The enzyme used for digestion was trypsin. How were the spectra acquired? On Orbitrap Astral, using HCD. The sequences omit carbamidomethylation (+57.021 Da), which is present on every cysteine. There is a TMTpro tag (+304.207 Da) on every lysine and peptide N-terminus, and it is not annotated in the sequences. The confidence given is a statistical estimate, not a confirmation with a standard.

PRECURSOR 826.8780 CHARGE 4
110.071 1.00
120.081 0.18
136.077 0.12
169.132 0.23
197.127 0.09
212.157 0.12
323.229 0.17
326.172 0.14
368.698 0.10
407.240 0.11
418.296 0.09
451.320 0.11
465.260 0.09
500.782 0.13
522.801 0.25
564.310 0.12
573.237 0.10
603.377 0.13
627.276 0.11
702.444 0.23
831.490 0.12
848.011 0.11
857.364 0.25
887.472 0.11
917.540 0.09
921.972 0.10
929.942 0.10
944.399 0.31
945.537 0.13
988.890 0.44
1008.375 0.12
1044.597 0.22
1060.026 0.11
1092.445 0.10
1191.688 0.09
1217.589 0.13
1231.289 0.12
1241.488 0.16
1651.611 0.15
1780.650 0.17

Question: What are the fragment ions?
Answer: y7 at 857.364, y8 at 944.399, y10 at 1241.488, y13 at 1651.611, y14 at 1780.650, y16++ at 988.890, b1 at 418.296, b3 at 603.377, b4 at 702.444, b5 at 831.490, b6 at 945.537, b7 at 1044.597, a6 at 917.540, internal PV-CO at 169.132, internal PV at 197.127, internal PVE at 326.172, internal PVECS at 573.237, imm(H) at 110.071, imm(F) at 120.081, imm(Y) at 136.077

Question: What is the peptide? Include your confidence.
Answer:
* LANVENVFHPVECSYCHSESMMGFR 99%

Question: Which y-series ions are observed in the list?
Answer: y7, y8, y10, y13, y14 and y16.

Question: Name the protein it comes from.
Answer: Dystrobrevin alpha (DTNA, Q9Y4J8), residues 231 to 255.